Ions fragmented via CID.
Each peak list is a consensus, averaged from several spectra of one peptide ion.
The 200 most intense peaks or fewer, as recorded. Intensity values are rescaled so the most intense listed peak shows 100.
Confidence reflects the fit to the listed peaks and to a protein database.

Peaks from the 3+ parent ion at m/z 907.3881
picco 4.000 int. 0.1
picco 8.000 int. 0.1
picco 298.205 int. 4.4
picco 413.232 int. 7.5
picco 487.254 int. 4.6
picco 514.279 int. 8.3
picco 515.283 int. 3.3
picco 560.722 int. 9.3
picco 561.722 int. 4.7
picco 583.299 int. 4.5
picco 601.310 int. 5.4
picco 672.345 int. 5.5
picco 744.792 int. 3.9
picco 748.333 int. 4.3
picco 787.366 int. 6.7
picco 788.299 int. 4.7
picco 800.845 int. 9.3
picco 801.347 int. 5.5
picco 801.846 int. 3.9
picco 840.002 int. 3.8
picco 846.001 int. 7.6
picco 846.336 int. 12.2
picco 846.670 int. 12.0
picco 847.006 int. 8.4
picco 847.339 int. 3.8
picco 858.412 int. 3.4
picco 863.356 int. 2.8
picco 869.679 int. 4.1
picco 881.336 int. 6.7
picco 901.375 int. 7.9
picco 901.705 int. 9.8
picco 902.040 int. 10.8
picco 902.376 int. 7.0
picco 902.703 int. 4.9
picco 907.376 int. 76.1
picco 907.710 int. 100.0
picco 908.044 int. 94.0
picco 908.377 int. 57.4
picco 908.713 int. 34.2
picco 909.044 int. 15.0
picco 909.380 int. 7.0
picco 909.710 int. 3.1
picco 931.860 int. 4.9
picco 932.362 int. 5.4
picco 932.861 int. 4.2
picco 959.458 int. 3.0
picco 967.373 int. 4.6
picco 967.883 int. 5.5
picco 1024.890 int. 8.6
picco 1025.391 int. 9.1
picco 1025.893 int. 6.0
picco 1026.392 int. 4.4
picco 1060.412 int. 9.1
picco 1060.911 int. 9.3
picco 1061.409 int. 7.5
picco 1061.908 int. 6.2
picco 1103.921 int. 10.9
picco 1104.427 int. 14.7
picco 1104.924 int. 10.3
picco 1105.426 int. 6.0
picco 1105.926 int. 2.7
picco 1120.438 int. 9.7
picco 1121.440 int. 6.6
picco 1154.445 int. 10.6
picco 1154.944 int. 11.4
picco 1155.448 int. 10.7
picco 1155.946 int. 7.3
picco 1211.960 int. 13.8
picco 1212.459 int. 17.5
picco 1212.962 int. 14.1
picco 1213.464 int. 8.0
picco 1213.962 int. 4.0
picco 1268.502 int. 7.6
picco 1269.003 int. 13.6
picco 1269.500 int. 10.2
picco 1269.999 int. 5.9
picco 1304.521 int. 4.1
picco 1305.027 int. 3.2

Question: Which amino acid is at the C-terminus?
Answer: Arginine, R.

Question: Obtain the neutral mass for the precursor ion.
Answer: Subtract 1.00728 from the m/z and multiply the result by 3: 2719.142 Da.

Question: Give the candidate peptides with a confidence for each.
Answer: LALDTSADATWSHC[Carbamidomethyl]APC[Carbamidomethyl]DTC[Carbamidomethyl]PAGSR, 0.99

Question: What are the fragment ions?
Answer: 907.710 parent+++ isotope, 908.044 parent+++ 2nd isotope, 907.376 parent+++, 908.377 parent+++ 3rd isotope, 1212.459 y22++ isotope, 1104.427 y20++ isotope, 1212.962 y22++ 2nd isotope, 1211.960 y22++, 1269.003 y23++ isotope, 846.336 y23+++ isotope, 846.670 y23+++ 2nd isotope, 1154.944 y21++ isotope, 1103.921 y20++, 902.040 parent-H2O+++ 2nd isotope, 1155.448 y21++ 2nd isotope, 1154.445 y21++, 1104.924 y20++ 2nd isotope, 1269.500 y23++ 2nd isotope, 901.705 parent-H2O+++ isotope, 1120.438 y10, 1060.911 y19++ isotope, 560.722 y10++, 800.845 b15++, 1060.412 y19++, 1025.391 y18++ isotope, 1024.890 y18++, 847.006 y23+++ 3rd isotope, 514.279 b5, 1213.464 y22++ 3rd isotope, 901.375 parent-H2O+++, 846.001 y23+++, 1268.502 y23++, 413.232 b4, 1061.409 y19++ 2nd isotope, 1155.946 y21++ 3rd isotope, 902.376 parent-H2O+++ 3rd isotope, 881.336 y15++, 787.366 b8, 1121.440 y10 isotope, 1061.908 y19++ 3rd isotope, 1105.426 y20++ 3rd isotope, 1025.893 y18++ 2nd isotope, 1269.999 y23++ 3rd isotope, 672.345 b7, 801.347 b15++ isotope, 967.883 y17++ isotope, 932.362 y16++ isotope, 601.310 b6, 931.860 y16++, 788.299 y14++, 487.254 y5, 967.373 y17++, 583.299 b6-H2O, 298.205 b3, 1026.392 y18++ 3rd isotope, 748.333 y7, 932.861 y16++ 2nd isotope, 869.679 y24+++, 801.846 b15++ 2nd isotope, 744.792 y13++, 858.412 b9, 515.283 b5 isotope, 959.458 b10, 863.356 y8